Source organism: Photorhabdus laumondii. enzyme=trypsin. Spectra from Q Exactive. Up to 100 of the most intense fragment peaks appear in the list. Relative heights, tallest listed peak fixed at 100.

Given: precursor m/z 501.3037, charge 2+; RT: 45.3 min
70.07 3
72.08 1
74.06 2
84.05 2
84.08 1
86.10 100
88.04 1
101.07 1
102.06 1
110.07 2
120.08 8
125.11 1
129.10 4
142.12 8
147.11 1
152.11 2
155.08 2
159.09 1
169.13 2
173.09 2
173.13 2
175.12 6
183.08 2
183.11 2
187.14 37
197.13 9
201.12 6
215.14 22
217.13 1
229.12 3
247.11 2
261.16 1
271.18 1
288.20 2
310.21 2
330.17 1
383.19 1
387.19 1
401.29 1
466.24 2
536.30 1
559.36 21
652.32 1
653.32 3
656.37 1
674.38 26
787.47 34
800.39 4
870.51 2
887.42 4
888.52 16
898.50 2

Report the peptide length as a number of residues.
Its length is 9 residues.

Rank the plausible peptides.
{"ITLDGTLLR": 0.99}

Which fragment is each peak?
y1 +R 175.12; y2 +L 288.20; y3 +L 401.29; y5 +GT 559.36; y6 +D 674.38; y7 +L 787.47; y8 +T 888.52; b2 +IT 215.14; y2-NH3 271.18; y6-H2O 656.37; y8-H2O 870.51; b2-H2O 197.13; b3-H2O 310.21; a2 187.14; int(LD-CO) 201.12; int(LD) 229.12; int(TLD) 330.17; int(TLDG) 387.19; Imm-T 74.06; Imm-L/I 86.10; Imm-D 88.04

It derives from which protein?
DUF4431 domain-containing protein (GPY51_10775, A0A6L9JJH4), residues 117 to 125.

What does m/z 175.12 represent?
The signal at m/z 175.12 corresponds to y1, namely the last residue (R), charge 1+.